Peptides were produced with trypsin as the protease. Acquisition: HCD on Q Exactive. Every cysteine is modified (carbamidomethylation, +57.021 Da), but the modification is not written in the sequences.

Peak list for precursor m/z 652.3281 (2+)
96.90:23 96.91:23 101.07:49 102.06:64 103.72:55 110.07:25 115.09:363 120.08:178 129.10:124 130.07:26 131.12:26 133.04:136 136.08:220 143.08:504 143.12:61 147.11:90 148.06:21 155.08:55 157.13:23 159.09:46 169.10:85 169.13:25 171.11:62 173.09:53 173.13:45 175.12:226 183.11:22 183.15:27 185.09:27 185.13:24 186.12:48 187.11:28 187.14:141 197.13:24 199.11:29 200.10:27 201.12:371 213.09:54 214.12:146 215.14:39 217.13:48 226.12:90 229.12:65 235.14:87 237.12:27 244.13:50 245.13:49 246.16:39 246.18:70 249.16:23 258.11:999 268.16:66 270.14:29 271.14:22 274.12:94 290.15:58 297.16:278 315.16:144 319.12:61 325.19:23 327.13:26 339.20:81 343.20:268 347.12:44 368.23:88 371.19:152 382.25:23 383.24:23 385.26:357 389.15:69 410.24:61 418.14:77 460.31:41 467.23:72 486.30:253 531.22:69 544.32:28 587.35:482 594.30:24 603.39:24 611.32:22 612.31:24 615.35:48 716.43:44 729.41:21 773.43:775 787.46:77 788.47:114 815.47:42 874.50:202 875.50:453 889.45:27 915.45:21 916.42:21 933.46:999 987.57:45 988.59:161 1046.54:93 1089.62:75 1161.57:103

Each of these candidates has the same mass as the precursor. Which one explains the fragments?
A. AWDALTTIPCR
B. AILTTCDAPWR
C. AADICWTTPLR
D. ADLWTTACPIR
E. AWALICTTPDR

C (AADICWTTPLR). b and y ions matched to peaks: 2 for A, 2 for B, 13 for C, 2 for D and 3 for E.

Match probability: 99%
Identified fragments:
m/z 115.09: a2
m/z 133.04: imm. C(cam)
m/z 143.08: b2
m/z 159.09: imm. W
m/z 171.11: int TP-CO
m/z 175.12: y1
m/z 199.11: int TP
m/z 201.12: int DI-CO
m/z 229.12: int DI
m/z 258.11: b3
m/z 274.12: int IC
m/z 319.12: int CW-CO
m/z 343.20: a4
m/z 347.12: int CW
m/z 368.23: y3-NH3
m/z 371.19: b4
m/z 385.26: y3
m/z 389.15: int DIC
m/z 467.23: y7++
m/z 486.30: y4
m/z 531.22: b5
m/z 587.35: y5
m/z 773.43: y6
m/z 915.45: y7-H2O
m/z 933.46: y7
m/z 1046.54: y8
m/z 1161.57: y9
Probably mixed in: AAATISANAATIVK (2+, m/z 651.37): y1 147.11, b3 214.12, y2 246.18, b4 315.16, y4 460.31, y7 716.43, y9 874.50